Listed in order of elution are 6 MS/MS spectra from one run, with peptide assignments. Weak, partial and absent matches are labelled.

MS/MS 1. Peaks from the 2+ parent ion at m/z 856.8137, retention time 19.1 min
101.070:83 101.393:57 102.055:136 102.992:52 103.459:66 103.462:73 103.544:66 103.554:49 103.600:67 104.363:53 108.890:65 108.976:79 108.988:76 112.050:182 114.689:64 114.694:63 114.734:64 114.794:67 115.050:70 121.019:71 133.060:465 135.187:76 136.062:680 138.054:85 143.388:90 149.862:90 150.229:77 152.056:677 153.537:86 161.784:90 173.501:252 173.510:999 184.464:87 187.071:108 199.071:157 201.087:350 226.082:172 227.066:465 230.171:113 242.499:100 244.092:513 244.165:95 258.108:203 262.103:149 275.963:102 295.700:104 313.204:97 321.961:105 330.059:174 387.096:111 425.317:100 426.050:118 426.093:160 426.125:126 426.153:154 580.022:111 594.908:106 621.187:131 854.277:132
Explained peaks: no assignments
Shortlist: no peptide assigned
Neutral mass: 1711.613 Da

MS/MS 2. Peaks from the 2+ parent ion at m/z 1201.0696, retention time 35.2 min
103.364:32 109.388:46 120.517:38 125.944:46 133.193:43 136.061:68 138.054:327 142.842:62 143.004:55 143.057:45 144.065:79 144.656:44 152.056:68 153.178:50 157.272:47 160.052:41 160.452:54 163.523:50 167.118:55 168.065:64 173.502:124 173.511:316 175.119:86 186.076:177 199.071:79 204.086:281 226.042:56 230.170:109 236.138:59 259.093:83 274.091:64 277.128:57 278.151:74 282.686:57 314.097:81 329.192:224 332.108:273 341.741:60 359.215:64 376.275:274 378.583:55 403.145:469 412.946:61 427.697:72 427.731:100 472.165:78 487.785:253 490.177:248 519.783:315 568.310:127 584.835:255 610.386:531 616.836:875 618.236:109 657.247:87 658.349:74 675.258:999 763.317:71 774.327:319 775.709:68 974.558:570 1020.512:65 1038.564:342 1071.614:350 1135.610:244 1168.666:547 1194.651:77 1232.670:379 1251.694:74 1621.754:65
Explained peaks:
b2-H2O	199.071
whole tag	230.170
b3-H2O	314.097
b3	332.108
y1	376.275
b4	403.145
b5-H2O	472.165
b5	490.177
y3	610.386
b6	618.236
b7-H2O	657.247
y10-H3PO4²⁺	658.349
b7	675.258
b8	774.327
y7-CH4SO	974.558
y7	1038.564
y8-CH4SO	1071.614
y8	1135.610
y9-CH4SO	1168.666
y9	1232.670
Shortlist:
* (+42.01)-SSDASQGVITT(+79.97)PPPPSM(+15.99)PHK(+229.16) - 95%
Calculated mass: 2400.1235 Da; Intensity explained: 52%; Cleavages seen: 11 of 19; Neutral mass: 2400.125 Da

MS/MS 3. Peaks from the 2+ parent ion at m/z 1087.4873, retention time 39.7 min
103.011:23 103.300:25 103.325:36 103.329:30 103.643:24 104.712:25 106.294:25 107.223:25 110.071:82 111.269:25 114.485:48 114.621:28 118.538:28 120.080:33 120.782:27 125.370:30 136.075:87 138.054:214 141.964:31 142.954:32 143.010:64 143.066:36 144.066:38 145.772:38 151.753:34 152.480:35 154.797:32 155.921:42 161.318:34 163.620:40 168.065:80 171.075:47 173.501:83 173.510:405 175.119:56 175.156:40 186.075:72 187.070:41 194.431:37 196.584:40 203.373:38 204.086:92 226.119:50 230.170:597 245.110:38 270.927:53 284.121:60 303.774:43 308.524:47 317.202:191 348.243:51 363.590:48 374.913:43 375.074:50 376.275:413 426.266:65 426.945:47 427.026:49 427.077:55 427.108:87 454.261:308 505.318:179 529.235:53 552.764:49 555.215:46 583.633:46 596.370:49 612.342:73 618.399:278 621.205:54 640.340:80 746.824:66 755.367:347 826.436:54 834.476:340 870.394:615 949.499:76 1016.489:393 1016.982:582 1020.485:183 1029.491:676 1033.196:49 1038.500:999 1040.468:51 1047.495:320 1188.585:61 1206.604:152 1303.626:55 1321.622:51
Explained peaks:
imm H	110.071
whole tag	230.170
b1	317.202
y1	376.275
a2	426.266
b2	454.261
y2	505.318
a3	612.342
y3	618.399
b3	640.340
b4	755.367
y5	834.476
b5	870.394
y6	949.499
precursor-H3PO4²⁺	1038.500
b7-H2O	1040.468
y9-H3PO4	1206.604
y10-H3PO4	1321.622
Shortlist:
* (+229.16)-SHWDDSTS(+79.97)DSELEK(+229.16) - 45%
* (+229.16)-SHWDDST(+79.97)SDSELEK(+229.16) - 30%
* (+229.16)-SHWDDS(+79.97)TSDSELEK(+229.16) - 25%
Same sequence; the site is what is uncertain.
Neutral mass: 2172.960 Da

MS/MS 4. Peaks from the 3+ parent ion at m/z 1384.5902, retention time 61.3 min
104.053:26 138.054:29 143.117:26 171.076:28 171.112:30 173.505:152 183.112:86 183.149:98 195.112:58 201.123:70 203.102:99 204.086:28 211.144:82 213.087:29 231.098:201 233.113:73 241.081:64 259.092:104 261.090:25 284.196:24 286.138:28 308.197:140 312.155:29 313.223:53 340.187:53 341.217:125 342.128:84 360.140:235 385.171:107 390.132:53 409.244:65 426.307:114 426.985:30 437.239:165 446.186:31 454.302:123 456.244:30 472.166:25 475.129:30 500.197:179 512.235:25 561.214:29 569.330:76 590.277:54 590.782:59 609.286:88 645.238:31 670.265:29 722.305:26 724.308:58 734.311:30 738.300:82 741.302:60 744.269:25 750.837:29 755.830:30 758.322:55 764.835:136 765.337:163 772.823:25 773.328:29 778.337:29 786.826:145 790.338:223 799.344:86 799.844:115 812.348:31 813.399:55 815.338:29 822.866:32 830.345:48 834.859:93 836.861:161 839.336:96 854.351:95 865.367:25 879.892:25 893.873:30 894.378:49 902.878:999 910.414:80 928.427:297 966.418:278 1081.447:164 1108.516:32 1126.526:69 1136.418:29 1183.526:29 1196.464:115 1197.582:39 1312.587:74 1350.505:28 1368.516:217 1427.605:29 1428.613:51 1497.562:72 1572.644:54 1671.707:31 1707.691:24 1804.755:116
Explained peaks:
y12-H2O²⁺	734.311
y13²⁺	786.826
y14²⁺	815.338
y16-H3PO4²⁺	910.414
y11	1428.613
y13	1572.644
Shortlist:
* (+229.16)-C(+57.02)S(+79.97)VQNGLLGC(+57.02)YPDRFGTC(+57.02)QGSGDPHYVS(+79.97)FDGRR - 35%
* (+229.16)-C(+57.02)S(+79.97)VQNGLLGC(+57.02)YPDRFGTC(+57.02)QGS(+79.97)GDPHYVSFDGRR - 5%
* (+229.16)-C(+57.02)S(+79.97)VQNGLLGC(+57.02)YPDRFGTC(+57.02)QGSGDPHY(+79.97)VSFDGRR - 5%
Same sequence; the site is what is uncertain.
Neutral mass: 4150.749 Da

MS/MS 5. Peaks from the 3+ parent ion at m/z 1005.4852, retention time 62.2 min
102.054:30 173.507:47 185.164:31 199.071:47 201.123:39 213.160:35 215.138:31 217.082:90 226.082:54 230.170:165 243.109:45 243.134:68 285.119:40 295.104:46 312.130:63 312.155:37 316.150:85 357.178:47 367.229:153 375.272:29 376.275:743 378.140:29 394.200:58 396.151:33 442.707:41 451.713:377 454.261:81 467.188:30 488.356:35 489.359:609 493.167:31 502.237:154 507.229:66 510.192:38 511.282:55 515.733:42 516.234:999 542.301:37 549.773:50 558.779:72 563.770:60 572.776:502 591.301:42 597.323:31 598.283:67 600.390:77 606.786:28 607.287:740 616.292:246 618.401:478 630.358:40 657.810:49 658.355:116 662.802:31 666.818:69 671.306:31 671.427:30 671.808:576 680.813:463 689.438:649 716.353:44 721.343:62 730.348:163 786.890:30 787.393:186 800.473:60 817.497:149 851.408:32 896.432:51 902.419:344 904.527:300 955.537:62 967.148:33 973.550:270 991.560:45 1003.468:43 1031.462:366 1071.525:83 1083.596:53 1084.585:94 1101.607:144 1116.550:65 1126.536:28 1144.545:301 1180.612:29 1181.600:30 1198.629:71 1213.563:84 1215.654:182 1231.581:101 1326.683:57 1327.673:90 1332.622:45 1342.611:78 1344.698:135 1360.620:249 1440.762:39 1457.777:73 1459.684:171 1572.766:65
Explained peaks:
imm E	102.054
VL-CO internal	185.164
SE-H2O internal	199.071
LS internal	201.123
VL internal	213.160
EL-CO internal	215.138
SE internal	217.082
whole tag	230.170
NQ internal	243.109
EL internal	243.134
SEV internal	316.150
LEN internal	357.178
b1	367.229
y1	376.275
b5²⁺	394.200
b6-H2O²⁺	442.707
b6²⁺	451.713
b2	454.261
y2	489.359
b7-H2O²⁺	507.229
b3	511.282
b7²⁺	516.234
b8-H2O²⁺	563.770
b8²⁺	572.776
y3-H2O	600.390
b9-H2O²⁺	607.287
b9²⁺	616.292
y3	618.401
a4	630.358
b4	658.355
y4-H2O	671.427
b10-H2O²⁺	671.808
b10²⁺	680.813
y4	689.438
b11-H2O²⁺	721.343
b11²⁺	730.348
b12²⁺	786.890
b5	787.393
y5-NH3	800.473
y5	817.497
b13²⁺	851.408
b6	902.419
y6	904.527
y7-H3PO4	973.550
a7	1003.468
b7	1031.462
y7	1071.525
y8-H3PO4	1101.607
a8	1116.550
b8-H2O	1126.536
b8	1144.545
b9-H2O	1213.563
y9-H3PO4	1215.654
b9	1231.581
a10	1332.622
b10-H2O	1342.611
y10-H3PO4	1344.698
b10	1360.620
y11-H3PO4	1457.777
b11	1459.684
b12	1572.766
Shortlist:
* (+229.16)-HSGFEDELSEVLENQS(+79.97)SQAELK(+229.16) - 98%
Calculated mass: 3013.4323 Da; Intensity explained: 86%; Cleavages seen: 20 of 21; Neutral mass: 3013.434 Da

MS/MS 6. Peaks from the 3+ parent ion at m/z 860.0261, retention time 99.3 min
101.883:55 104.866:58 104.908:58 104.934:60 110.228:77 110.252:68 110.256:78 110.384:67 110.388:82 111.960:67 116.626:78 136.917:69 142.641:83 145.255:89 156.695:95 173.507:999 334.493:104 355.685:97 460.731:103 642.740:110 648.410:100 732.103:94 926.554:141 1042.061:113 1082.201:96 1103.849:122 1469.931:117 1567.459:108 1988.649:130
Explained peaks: no assignments
Shortlist: unassigned
Neutral mass: 2577.056 Da

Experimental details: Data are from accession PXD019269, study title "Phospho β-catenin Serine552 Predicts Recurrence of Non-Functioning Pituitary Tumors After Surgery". Sample species: Homo sapiens. The sample: material: pituitary tumour tissue; clinical group: non-functioning pituitary tumour; extract: TiO2 phosphopeptide enrichment; tmt channels: non-invasive/non-recurrent (126), invasive (127, 129), recurrent (130); fraction: bRPLC fraction 7. Proteins were digested with trypsin. Precursors were fragmented using HCD; instrument: LTQ Orbitrap.